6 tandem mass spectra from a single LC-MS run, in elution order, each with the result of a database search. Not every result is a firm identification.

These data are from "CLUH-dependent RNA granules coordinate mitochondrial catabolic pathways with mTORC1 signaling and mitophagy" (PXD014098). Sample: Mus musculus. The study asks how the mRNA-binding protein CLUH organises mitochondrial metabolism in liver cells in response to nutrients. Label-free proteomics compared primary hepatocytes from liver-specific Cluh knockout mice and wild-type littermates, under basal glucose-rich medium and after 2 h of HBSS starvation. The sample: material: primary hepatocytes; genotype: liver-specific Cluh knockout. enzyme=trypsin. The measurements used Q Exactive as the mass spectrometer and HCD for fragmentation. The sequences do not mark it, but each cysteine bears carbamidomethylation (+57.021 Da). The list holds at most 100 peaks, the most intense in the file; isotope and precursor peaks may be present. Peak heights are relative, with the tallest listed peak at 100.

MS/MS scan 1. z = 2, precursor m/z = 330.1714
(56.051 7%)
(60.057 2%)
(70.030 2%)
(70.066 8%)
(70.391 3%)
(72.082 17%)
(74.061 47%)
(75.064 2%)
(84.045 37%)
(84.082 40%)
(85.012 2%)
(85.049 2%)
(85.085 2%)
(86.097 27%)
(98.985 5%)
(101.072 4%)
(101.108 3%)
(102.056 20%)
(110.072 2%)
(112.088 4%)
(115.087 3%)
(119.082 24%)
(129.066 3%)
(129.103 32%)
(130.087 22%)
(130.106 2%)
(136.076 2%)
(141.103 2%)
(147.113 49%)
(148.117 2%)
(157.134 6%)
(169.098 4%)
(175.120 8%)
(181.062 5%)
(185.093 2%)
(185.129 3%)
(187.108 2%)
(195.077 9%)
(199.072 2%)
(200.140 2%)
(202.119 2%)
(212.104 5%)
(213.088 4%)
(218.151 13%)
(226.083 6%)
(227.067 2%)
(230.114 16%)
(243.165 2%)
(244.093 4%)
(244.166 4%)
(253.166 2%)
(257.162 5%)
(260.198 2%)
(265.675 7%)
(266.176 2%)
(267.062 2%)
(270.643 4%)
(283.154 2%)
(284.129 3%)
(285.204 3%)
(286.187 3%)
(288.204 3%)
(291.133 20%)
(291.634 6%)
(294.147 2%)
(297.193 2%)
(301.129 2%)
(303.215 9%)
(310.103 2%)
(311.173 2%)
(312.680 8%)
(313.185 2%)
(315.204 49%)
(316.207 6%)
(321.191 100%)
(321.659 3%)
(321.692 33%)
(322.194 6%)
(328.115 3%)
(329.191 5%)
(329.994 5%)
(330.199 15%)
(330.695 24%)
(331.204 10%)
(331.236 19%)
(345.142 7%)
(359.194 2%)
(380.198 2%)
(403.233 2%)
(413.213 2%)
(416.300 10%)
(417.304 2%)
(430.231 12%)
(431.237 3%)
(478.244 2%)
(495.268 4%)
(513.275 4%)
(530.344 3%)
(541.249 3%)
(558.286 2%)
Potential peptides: no peptide assigned

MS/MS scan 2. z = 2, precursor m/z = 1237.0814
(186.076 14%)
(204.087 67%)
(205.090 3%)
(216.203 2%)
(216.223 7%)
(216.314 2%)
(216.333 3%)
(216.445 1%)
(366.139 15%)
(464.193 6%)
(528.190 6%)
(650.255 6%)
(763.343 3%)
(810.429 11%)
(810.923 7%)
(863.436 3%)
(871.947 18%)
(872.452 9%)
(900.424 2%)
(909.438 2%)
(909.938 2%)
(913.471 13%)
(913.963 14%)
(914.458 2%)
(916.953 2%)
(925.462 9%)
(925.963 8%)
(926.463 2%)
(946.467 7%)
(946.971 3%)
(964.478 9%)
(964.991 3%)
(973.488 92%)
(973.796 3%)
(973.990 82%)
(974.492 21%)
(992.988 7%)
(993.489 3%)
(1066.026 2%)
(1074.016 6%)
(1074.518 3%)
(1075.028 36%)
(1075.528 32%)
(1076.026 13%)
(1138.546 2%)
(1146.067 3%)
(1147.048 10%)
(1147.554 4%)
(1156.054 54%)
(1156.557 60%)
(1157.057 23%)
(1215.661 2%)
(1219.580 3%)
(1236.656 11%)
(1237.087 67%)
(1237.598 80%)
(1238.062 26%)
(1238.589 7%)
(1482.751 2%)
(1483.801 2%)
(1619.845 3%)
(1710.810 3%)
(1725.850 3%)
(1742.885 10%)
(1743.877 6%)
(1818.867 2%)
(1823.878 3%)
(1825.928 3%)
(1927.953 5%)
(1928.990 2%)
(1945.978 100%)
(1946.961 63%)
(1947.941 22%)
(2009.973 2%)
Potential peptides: unassigned

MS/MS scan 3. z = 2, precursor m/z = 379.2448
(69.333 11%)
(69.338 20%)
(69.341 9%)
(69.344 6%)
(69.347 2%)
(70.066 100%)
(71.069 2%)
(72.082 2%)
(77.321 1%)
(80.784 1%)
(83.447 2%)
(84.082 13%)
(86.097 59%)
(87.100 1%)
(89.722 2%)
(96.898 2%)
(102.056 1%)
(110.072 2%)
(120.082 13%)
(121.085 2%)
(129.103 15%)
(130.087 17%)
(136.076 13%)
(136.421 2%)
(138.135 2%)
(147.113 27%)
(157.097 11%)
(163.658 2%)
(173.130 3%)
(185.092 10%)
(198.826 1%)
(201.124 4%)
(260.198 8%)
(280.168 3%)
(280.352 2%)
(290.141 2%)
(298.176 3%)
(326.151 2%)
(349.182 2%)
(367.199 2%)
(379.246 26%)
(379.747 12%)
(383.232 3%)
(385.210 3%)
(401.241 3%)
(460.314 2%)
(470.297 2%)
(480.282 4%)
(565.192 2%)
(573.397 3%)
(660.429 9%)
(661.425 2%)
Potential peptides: not identified

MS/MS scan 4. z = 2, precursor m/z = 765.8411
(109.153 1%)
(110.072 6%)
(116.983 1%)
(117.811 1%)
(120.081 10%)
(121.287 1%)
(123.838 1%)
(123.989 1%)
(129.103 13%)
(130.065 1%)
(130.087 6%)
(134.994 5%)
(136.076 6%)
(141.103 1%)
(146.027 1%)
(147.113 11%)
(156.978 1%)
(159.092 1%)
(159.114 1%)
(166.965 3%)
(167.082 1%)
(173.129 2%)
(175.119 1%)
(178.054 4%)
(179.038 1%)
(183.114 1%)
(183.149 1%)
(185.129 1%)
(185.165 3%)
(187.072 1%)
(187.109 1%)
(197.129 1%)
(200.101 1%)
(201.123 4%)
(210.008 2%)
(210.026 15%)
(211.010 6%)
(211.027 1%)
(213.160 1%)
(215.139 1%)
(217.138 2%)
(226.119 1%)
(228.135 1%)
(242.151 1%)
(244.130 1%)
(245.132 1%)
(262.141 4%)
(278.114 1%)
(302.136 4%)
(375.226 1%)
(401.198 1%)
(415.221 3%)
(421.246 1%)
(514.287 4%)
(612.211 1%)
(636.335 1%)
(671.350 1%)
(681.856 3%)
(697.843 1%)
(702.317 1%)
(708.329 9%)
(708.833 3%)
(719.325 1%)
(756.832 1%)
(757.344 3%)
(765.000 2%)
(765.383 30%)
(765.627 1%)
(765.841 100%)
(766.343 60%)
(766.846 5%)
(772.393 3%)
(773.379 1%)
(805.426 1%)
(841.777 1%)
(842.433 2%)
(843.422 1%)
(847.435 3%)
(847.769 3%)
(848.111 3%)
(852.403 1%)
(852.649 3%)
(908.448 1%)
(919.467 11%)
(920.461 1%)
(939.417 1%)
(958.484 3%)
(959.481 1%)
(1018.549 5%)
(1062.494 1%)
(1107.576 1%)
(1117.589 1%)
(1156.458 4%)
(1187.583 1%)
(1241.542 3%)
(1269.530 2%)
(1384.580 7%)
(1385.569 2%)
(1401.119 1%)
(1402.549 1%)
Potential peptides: unidentified

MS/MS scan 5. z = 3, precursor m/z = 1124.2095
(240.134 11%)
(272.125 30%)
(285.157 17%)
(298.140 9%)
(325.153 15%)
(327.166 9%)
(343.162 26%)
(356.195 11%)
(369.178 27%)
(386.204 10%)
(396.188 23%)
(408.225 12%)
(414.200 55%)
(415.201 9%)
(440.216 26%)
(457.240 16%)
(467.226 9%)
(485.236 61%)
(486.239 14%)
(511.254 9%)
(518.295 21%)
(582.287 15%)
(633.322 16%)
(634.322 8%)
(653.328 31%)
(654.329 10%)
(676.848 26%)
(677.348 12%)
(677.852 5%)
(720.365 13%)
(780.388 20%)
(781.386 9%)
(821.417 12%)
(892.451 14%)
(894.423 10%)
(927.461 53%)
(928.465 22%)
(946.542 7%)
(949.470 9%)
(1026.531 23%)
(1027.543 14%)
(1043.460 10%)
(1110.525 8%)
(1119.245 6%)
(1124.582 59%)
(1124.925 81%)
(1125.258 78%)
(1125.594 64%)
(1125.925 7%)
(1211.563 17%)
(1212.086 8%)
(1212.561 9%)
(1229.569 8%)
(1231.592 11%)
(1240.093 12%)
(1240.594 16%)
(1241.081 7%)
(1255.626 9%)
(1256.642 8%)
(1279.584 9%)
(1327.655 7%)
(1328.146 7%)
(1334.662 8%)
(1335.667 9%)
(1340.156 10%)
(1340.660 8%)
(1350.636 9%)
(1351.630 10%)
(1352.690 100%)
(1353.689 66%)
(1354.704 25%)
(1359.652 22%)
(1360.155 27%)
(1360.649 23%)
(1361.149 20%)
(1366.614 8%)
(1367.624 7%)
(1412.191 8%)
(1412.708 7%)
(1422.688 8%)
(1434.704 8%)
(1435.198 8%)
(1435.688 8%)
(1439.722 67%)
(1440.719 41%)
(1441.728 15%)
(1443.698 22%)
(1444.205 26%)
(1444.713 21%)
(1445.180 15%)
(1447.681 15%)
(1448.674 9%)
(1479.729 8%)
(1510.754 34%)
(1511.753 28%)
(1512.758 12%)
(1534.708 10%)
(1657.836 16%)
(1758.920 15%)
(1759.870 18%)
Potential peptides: no reliable match

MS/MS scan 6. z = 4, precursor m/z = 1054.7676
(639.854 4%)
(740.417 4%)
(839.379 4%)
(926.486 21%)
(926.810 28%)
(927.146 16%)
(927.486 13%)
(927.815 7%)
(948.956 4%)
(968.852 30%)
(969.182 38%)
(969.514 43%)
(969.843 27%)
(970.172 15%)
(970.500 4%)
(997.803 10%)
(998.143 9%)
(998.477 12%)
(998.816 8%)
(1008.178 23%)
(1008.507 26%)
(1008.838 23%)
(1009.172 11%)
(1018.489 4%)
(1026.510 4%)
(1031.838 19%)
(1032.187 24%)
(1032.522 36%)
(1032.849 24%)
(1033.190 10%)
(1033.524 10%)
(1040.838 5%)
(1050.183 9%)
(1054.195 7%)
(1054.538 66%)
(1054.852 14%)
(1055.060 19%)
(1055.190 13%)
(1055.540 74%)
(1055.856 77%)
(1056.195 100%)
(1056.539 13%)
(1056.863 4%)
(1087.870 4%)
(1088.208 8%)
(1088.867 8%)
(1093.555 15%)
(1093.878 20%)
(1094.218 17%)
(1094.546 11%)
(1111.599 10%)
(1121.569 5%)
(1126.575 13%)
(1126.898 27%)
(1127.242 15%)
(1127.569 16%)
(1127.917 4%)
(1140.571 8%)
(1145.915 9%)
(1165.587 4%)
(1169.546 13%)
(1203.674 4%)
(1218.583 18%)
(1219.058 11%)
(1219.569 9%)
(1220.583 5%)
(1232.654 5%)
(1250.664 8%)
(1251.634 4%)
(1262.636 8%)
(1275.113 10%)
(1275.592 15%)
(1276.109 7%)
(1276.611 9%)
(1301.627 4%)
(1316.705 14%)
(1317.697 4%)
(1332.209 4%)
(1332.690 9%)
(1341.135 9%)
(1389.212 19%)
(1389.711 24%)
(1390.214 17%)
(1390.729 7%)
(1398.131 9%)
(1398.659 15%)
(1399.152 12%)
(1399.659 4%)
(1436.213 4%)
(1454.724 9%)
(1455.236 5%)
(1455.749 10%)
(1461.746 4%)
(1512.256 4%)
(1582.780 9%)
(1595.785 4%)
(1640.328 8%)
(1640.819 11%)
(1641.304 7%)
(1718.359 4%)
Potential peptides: {"LLCGLLSDRLHISPDRVYINYYDMNAANVGWNGSTFA": "high, 90%"}
Mods: only the fixed ones; Elemental formula: C188H283N51O56S2; Monoisotopic mass: 4215.0306 Da; Intensity explained: 18%; Bond coverage: 9 of 36; Species: Mus musculus; Residues the ladder does not order: L1-H11, I12-I19, N20-D23, G30-A37
What each peak is:
b25^3+ M+1 1008.507
b23^2+ M+1 1389.711
b25^3+ M+2 1008.838
b25^3+ 1008.178
b23^3+ 926.486
b23^2+ 1389.212
b26^3+ 1031.838
b23^2+ M+2 1390.214
b28^3+ 1093.555
b29^3+ 1126.575
b25^3+ M+3 1009.172
b19^2+ 1111.599
b24^2+ M+2 1455.749
b27^2+ 1582.780
b24^2+ 1454.724
b24^2+ M+1 1455.236
b11^2+ 639.854
y8 839.379